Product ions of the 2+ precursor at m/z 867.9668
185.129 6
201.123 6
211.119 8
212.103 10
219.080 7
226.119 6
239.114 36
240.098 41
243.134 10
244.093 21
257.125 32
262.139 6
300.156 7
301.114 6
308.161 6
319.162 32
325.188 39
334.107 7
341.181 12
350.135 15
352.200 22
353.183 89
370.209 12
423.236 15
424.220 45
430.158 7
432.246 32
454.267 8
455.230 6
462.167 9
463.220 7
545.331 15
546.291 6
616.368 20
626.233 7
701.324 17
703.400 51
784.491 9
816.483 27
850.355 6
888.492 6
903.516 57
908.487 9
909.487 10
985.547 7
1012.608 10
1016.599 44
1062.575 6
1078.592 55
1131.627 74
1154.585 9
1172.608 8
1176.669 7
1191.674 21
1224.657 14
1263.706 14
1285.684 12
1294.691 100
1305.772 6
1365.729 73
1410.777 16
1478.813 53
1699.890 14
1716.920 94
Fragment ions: {"185.129": "internal-LA", "201.123": "internal-LS", "239.114": "b2-H2O", "240.098": "b2-NH3", "257.125": "b2", "262.139": "y2", "319.162": "y3", "350.135": "internal-AYD", "352.200": "b3-H2O", "353.183": "b3-NH3", "370.209": "b3", "423.236": "b4-H2O", "424.220": "b4-NH3", "432.246": "y4", "463.220": "internal-LAYD", "545.331": "y5", "616.368": "y6", "701.324": "b6-H2O", "703.400": "y7", "816.483": "y8", "903.516": "y9", "1016.599": "y10", "1131.627": "y11", "1285.684": "b12-H2O", "1294.691": "y12", "1365.729": "y13", "1478.813": "y14"}
Peptide call: QQLAYDLSISALLGDK
Assignment confidence: 0.99
Elemental formula: C77H127N19O26; Monoisotopic mass: 1733.9200 Da; Precursor mass error: -0.5 ppm; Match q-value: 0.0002; Protein: 26S proteasome regulatory subunit RPN9 (RPN9, Q04062); Protein positions: 211-226; Protein's organism: Saccharomyces cerevisiae; Measured neutral mass: 1733.919 Da

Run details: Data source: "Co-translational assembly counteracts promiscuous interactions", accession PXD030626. Taxonomy: Saccharomyces cerevisiae. Sample details: material: affinity pull-down eluate. The protease here was trypsin. MS instrument: Orbitrap Fusion Lumos. Note that fragments of known charge are reported as if singly charged.